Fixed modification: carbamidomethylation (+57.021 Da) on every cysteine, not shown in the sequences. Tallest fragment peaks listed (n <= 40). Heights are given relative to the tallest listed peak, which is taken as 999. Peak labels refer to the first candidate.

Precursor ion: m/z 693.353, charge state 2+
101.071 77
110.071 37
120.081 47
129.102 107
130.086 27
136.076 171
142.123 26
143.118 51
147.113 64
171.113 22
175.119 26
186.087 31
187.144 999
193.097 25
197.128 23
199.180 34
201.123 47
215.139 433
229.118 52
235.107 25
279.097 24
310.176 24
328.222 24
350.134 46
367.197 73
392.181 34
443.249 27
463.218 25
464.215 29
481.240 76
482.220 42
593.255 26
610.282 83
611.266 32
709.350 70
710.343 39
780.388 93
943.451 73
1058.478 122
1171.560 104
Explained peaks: 147.113 = y1, 310.176 = y2, 367.197 = y3, 481.240 = y4, 610.282 = y5, 709.350 = y6, 780.388 = y7, 943.451 = y8, 1058.478 = y9, 1171.560 = y10, 215.139 = b2, 328.222 = b3, 443.249 = b4, 129.102 = y1-H2O, 130.086 = y1-NH3, 464.215 = y4-NH3, 593.255 = y5-NH3, 197.128 = b2-H2O, 187.144 = a2, 143.118 = internal-AV-CO, 171.113 = internal-AV, 201.123 = internal-LD-CO, 229.118 = internal-LD, 235.107 = internal-YA, 279.097 = internal-DY, 350.134 = internal-DYA, 392.181 = internal-LDY, 463.218 = internal-LDYA, 136.076 = immonium Y
Interpretation: TLLDYAVENGYK
Conf.: 99%
Modifications: none | Elemental formula: C63H96N14O21 | Monoisotopic mass: 1384.6874 Da | Intensity explained: 88% | Cleavages seen: 10 of 11 | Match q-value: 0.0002 | Taxon: Acetivibrio thermocellus | Measured neutral mass: 1384.691 Da | Order not fixed by the main ion series: T1-L2

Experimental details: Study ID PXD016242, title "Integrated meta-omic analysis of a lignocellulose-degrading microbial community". Experimental condition: organism: SEM1b microbial consortium (Ruminiclostridium thermocellum, Coprothermobacter proteolyticus, Methanothermobacter thermautotrophicus and others); material: cells from culture; medium: spruce cellulose medium; time: 13 h. Protease for the digest: trypsin. Acquired on Q Exactive with HCD.